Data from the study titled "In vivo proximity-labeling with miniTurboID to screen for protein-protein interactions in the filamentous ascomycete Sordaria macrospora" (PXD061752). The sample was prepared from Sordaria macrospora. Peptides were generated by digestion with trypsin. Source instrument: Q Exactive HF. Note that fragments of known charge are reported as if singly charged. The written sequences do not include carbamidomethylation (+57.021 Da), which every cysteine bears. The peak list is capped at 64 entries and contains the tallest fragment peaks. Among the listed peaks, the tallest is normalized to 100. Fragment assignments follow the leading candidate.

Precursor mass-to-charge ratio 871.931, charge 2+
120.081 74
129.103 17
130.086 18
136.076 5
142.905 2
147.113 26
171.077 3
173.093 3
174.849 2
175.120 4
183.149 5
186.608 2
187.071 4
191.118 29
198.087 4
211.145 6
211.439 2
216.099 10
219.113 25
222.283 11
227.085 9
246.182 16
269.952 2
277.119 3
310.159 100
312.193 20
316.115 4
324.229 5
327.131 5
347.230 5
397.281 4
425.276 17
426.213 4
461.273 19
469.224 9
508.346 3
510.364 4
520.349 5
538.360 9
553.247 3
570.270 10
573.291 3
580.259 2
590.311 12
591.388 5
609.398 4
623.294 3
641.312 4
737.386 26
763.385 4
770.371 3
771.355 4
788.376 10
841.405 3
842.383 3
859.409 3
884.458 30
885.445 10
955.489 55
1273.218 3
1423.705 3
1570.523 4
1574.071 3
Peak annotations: 147.113: y1 | 246.182: y2 | 347.230: y3 | 461.273: y4 | 590.311: y5 | 737.386: y6 | 884.458: y7 | 955.489: y8 | 1423.705: y10 | 219.113: b2 | 788.376: b5 | 859.409: b6 | 129.103: y1-18 | 130.086: y1-17 | 573.291: y5-17 | 770.371: b5-18 | 771.355: b5-17 | 841.405: b6-18 | 842.383: b6-17 | 191.118: a2 | 173.093: int(AT) | 198.087: int(TN-18) | 216.099: int(TN) | 277.119: int(FE) | 469.224: int(NK[Biotin]) | 570.270: int(TNK[Biotin]) | 641.312: int(ATNK[Biotin]) | 120.081: immonium F
Candidate: FATNK[Biotin]AFFENTVK
Reliability: high, 90%
Alternative assignments: n/a
Calculated mass: 1741.8498 Da; Explained intensity: 60%; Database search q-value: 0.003; From protein: NADP-dependent oxidoreductase domain-containing protein (SMACR_00541, A0A8S8ZX50); Location: 297-309; Species: Sordaria macrospora; Order not shown by the fragments: F1-A2, N4-K5